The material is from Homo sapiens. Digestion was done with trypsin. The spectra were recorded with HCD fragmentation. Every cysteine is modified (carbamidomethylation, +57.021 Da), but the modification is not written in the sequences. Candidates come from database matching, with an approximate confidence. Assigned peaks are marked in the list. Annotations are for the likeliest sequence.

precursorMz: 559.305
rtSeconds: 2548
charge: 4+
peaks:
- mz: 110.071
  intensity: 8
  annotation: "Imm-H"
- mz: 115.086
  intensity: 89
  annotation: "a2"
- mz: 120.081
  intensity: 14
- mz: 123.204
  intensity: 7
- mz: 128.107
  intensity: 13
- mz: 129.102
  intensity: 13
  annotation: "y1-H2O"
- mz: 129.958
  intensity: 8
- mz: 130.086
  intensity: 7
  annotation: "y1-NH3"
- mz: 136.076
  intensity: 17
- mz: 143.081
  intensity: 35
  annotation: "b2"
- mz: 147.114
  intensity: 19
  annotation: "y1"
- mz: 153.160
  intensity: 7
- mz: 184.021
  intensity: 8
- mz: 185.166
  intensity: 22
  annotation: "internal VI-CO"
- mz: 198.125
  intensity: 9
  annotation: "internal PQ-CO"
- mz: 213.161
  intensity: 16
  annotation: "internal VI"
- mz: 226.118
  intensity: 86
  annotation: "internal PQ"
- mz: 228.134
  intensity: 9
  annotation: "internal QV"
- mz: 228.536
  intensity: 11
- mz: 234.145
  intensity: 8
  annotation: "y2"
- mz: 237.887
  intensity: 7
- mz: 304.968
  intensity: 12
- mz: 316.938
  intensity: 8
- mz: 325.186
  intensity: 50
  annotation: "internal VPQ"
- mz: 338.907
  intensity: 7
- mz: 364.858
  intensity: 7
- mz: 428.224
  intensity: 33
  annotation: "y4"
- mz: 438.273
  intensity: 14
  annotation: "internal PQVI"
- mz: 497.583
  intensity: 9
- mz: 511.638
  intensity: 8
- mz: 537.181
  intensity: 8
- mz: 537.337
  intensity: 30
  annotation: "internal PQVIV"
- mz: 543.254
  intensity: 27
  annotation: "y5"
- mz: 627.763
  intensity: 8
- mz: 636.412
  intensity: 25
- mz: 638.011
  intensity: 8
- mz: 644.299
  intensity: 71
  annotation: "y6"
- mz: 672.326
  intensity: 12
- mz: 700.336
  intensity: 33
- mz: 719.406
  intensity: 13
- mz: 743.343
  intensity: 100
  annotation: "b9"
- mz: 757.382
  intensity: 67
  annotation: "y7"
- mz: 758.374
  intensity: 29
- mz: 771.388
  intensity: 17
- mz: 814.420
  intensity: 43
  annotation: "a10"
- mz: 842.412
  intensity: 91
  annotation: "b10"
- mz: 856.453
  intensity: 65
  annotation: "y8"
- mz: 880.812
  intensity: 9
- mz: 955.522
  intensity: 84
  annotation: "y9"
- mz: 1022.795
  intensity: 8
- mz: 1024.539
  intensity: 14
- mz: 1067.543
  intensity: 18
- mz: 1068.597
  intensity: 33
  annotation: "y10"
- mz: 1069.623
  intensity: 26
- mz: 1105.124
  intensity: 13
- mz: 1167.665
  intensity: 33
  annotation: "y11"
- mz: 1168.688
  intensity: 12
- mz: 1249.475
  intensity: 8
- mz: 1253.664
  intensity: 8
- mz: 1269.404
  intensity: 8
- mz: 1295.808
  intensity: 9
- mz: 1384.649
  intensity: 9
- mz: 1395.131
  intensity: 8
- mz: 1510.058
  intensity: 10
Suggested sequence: AAGSRAGDGVPQVIVVLTDGHSK 99%
Chemical formula: C95H160N30O32
Monoisotopic mass: 2233.1815 Da
Bond coverage: 13 of 22
Protein's organism: Homo sapiens
Observed mass: 2233.191 Da
Residues whose order the peaks leave open: G3-G9, P11-Q12, G20-H21